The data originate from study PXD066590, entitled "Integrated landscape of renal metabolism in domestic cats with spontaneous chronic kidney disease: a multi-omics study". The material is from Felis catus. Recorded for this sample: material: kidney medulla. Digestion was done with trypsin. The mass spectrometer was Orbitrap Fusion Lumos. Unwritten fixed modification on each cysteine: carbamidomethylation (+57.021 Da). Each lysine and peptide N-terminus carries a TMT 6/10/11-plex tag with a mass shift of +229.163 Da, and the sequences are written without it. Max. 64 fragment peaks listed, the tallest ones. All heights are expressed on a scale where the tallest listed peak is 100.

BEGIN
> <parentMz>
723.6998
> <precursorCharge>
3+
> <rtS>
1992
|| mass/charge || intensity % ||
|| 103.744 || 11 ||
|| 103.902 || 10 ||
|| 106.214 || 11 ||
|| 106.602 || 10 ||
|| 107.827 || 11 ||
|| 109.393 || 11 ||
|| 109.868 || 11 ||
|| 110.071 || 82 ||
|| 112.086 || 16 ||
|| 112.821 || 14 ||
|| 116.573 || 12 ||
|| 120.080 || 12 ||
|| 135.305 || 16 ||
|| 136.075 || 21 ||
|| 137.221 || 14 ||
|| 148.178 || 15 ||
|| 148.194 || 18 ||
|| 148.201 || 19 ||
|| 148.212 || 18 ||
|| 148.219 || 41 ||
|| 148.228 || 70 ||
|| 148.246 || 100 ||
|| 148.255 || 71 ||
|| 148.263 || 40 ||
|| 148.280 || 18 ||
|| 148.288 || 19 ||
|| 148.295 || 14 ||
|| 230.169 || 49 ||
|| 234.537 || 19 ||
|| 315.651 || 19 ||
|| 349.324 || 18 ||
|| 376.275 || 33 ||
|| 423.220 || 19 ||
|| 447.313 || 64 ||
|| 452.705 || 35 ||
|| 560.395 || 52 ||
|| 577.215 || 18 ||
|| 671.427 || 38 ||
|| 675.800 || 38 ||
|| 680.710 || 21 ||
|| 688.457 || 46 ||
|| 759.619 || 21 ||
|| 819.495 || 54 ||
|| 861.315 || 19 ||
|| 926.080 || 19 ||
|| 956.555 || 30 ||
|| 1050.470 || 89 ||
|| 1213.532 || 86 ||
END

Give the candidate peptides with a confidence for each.
ETCGSGTQYHMQLAK 0.99

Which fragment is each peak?
376.275: y(1), 447.313: y(2), 560.395: y(3), 688.457: y(4), 819.495: y(5), 956.555: y(6), 1050.470: b(8), 1213.532: b(9), 675.800: b(10)++, 671.427: y(4)-NH3, 110.071: imm(H), 136.075: imm(Y), 230.169: intact tag

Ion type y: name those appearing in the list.
y1, y2, y3, y4, y5 and y6.

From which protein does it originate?
Vacuolar protein-sorting-associated protein 36 (VPS36, A0ABI7Y0K7), residues 233 to 247.